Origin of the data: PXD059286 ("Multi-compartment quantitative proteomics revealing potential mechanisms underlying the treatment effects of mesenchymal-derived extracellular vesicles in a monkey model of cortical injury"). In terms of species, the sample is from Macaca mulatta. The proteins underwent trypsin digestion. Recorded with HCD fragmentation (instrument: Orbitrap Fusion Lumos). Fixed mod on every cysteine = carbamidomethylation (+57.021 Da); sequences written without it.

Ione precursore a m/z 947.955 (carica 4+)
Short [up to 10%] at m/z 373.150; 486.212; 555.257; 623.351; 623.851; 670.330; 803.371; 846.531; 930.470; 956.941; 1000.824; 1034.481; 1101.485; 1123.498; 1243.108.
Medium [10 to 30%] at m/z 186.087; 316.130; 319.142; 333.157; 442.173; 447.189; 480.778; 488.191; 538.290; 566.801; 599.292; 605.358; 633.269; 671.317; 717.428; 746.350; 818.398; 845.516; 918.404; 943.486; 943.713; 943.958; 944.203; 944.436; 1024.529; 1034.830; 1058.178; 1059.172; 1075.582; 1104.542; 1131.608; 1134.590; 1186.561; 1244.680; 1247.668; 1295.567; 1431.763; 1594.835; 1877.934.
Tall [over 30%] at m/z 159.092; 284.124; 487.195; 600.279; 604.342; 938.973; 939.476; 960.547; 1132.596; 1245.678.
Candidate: QGFGNIATNTDGKNYCGLPGEYWLGN[+0.9840]DKISQLTR 99%
Modifications: deamidation on N26
Elemental formula: C165H250N46O55S
Calculated mass: 3787.7900 Da
Explained intensity: 77%
Cleavages seen: 18 of 33
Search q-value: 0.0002
Fragment matches: 159.092 imm. W, 186.087 b2, 284.124 int(PGE), 316.130 b3-NH3, 319.142 int(FGN), 333.157 b3, 373.150 b4-NH3, 447.189 int(PGEY), 480.778 y8^2, 486.212 b5-H2O, 487.195 b5-NH3, 538.290 y9^2, 566.801 y10^2, 599.292 b6-H2O, 600.279 b6-NH3, 604.342 y5, 623.351 y11^2, 623.851 y11^2 isotope, 633.269 int(PGEYW), 670.330 b7-H2O, 671.317 b7-NH3, 717.428 y6, 746.350 int(PGEYWL), 845.516 y7, 930.470 y16-H2O^2, 939.476 y16^2, 943.713 prec-NH3^4, 943.958 prec-NH3^4 isotope, 944.203 prec-NH3^4 2nd isotope, 960.547 y8, 1000.824 y26^3, 1024.529 y18^2, 1034.481 y27^3, 1058.178 y28^3, 1075.582 y9, 1101.485 b11-H2O, 1104.542 y19^2, 1132.596 y10, 1243.108 y21^2, 1245.678 y11, 1431.763 y12, 1594.835 y13, 1877.934 y16